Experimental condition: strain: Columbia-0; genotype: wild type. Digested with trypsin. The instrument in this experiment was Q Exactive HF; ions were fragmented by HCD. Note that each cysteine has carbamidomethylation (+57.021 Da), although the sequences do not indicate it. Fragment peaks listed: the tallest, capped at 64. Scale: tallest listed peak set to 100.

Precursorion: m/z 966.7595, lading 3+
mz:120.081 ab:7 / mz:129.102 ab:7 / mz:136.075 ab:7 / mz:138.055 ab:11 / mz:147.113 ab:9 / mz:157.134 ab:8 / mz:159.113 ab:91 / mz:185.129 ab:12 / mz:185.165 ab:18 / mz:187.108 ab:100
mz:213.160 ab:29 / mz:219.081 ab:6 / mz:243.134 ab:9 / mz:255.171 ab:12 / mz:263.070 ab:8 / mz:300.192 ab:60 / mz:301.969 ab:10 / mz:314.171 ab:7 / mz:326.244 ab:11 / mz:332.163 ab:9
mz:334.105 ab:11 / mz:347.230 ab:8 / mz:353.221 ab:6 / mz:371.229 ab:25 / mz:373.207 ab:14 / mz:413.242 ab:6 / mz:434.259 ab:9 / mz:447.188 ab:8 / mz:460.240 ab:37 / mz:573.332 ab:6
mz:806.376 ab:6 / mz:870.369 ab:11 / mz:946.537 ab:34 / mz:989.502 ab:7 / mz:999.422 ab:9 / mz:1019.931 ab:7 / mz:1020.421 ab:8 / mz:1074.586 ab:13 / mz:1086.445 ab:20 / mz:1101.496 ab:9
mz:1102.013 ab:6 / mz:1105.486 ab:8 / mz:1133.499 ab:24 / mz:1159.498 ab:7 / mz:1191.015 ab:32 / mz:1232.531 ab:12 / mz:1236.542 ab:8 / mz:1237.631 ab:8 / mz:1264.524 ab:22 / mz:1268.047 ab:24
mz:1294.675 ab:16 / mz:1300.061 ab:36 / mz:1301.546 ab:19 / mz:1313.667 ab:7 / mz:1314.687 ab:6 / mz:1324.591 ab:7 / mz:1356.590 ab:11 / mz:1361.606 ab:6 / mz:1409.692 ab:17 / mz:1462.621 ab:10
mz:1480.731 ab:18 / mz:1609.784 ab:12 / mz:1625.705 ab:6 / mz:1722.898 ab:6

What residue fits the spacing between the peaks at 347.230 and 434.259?
Observed difference: 87.029. Matching residue: serine (S). Residue mass: 87.032.

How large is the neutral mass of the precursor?
From (m/z − 1.00728) × 3 we get 2897.257 Da.

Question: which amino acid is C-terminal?
That is lysine (K).

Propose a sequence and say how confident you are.
SVIAM[+15.9949]DGGLFEHYTQFSECM[+15.9949]ESSLK (secure, 99%)

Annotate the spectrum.
m/z 147.113: y1
m/z 347.230: y3
m/z 434.259: y4
m/z 870.369: y7
m/z 999.422: y8
m/z 1086.445: y9
m/z 1462.621: y12
m/z 1625.705: y13
m/z 1019.931: y16++
m/z 1133.499: y19++
m/z 1191.015: y20++
m/z 1264.524: y21++
m/z 1300.061: y22++
m/z 1356.590: y23++
m/z 187.108: b2
m/z 300.192: b3
m/z 371.229: b4
m/z 129.102: y1-H2O
m/z 806.376: y7-CH4SO
m/z 1101.496: y19-CH4SO++
m/z 1232.531: y21-CH4SO++
m/z 1268.047: y22-CH4SO++
m/z 1324.591: y23-CH4SO++
m/z 353.221: b4-H2O
m/z 1159.498: b20-H2O++
m/z 159.113: a2
m/z 157.134: IA-CO internal
m/z 185.129: IA internal
m/z 185.165: VI-CO internal
m/z 213.160: VI internal
m/z 219.081: AM[+15.9949] internal
m/z 263.070: M[+15.9949]D internal
m/z 332.163: IAM[+15.9949] internal
m/z 334.105: AM[+15.9949]D internal
m/z 447.188: IAM[+15.9949]D internal
m/z 120.081: immonium F
m/z 136.075: immonium Y

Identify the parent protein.
Hexokinase-1 (HXK1, Q42525), residues 434 to 458.

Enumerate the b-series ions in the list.
b2, b3 and b4.